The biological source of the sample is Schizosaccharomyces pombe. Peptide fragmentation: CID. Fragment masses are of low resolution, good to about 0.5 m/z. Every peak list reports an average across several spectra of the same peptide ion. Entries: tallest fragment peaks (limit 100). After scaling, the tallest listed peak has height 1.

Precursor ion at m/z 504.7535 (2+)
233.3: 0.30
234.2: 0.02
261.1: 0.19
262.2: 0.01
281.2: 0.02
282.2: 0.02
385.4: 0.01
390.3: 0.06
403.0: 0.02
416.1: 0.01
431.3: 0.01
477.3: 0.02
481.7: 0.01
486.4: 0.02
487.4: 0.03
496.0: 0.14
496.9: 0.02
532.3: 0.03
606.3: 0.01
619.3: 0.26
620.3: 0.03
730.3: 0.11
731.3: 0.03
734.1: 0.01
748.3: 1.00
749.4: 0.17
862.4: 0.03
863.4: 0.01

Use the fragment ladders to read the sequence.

Taking the precursor at m/z 504.7535 with its charge of 2+, we get a neutral mass of 1007.492 Da.

y-ion series, C-terminus onward, starting at 19.018 (water plus a proton):
y? 403.0: +384.0 = an unread stretch
y? 532.3: +129.3 = E
y? 619.3: +87.0 = S
y? 748.3: +129.0 = E
From the end of the y ladder to the whole peptide (MH+): 260.2 = a gap (could be E + M, or F + L/I, or L/I + M(+15.99), or P + Y, in either order)

b series read N-terminus first; origin at a proton (1.007):
b2 261.1: +260.1 = a gap (could be E + M, or F + L/I, or L/I + M(+15.99), or P + Y, in either order)
b3 390.3: +129.2 = E
b4 477.3: +87.0 = S
b5 606.3: +129.0 = E
b7 862.4: +256.1 = a gap consistent with K/Q + K/Q
Difference between MH+ less water and the last b ion: 128.1 = K/Q

Partial sequence: <260.1>ESE<256.1>(K/Q).

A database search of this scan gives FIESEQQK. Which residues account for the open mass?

- FI: calculated 260.152, observed 260.1
- QQ: calculated 256.117, observed 256.1
The whole peptide comes to 1007.492 Da, against 1007.492 measured.

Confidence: very strong
Peak assignments: {"y(3)": 403.0, "y(4)": 532.3, "y(5)": 619.3, "y(6)": 748.3, "b(2)": 261.1, "b(3)": 390.3, "b(4)": 477.3, "b(5)": 606.3, "b(7)": 862.4, "y(6)-H2O": 730.3, "a(2)": 233.3, "parent-H2O(2+)": 496.0, "y(5) M+1": 620.3, "y(6) M+1": 749.4, "b(7) M+1": 863.4}